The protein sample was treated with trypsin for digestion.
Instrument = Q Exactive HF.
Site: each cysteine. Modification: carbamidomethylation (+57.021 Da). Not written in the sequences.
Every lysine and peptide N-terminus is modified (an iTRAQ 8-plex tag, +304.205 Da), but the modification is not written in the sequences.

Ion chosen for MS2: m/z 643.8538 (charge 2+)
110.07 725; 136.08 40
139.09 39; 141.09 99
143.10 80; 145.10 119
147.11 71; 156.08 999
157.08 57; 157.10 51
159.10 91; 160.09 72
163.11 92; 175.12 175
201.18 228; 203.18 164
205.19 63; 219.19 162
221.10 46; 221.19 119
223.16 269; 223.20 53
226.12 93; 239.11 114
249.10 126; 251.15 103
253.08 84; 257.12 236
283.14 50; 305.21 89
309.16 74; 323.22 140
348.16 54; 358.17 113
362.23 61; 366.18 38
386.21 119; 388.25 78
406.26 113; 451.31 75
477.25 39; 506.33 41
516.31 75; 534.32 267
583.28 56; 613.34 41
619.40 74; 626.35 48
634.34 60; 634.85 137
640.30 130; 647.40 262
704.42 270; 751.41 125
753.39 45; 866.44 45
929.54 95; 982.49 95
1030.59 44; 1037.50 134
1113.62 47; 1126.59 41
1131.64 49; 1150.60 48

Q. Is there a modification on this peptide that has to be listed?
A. Negative.

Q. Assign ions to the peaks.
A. y1 +H = 156.08, y2 +T = 257.12, y3 +T = 358.17, y5 +PQ = 583.28, y6 +G = 640.30, y7 +I = 753.39, b1 +T = 406.26, b2 +Q = 534.32, b3 +I = 647.40, b4 +G = 704.42, b6 +PQ = 929.54, b7 +T = 1030.59, b8 +T = 1131.64, y2-H2O = 239.11, y5-H2O++ = 283.14, b2-H2O = 516.31, b8-H2O = 1113.62, a2 = 506.33, a3 = 619.40, precursor-H2O++ = 634.85, internal-PQ = 226.12, imm(H) = 110.07

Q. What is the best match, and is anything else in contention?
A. TQIGPQTTH
Match confidence: high

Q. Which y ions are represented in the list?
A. y1, y2, y3, y5, y6 and y7.

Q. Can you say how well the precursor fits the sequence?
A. -0.2 ppm, based on a calculated m/z of 643.8539.

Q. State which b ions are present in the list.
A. b1, b2, b3, b4, b6, b7 and b8.

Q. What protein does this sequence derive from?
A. Integrin alpha 5 (C7M84_000293, A0A3R7QJP4), residues 120 to 128.